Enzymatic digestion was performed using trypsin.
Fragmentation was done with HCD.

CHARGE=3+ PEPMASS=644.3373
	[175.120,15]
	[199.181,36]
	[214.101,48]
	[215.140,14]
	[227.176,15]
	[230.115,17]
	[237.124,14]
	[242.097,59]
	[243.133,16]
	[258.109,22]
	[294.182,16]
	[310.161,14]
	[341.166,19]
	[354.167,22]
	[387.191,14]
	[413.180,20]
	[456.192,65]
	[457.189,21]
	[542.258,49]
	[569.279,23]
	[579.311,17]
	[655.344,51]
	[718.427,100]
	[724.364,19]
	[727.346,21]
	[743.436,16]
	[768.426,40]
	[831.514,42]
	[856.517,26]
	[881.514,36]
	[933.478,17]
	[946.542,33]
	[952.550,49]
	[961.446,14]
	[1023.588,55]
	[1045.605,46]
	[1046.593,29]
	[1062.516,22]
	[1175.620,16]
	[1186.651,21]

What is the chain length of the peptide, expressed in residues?
The peptide is 16 residues long.

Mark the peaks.
542.26 is y4 | 655.34 is y5 | 768.43 is y6 | 881.51 is y7 | 952.55 is y8 | 1023.59 is y9 | 1186.65 is y10 | 724.36 is y12++ | 258.11 is b2 | 387.19 is y3-H2O | 354.17 is b3-NH3 | 727.35 is b6-H2O | 961.45 is b8-H2O | 230.12 is a2

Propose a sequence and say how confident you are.
- QELLC(cam)TYAALILHEEK (confidence 99%)

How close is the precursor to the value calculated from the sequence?
The error is +1.6 ppm, given a calculated m/z of 644.3363.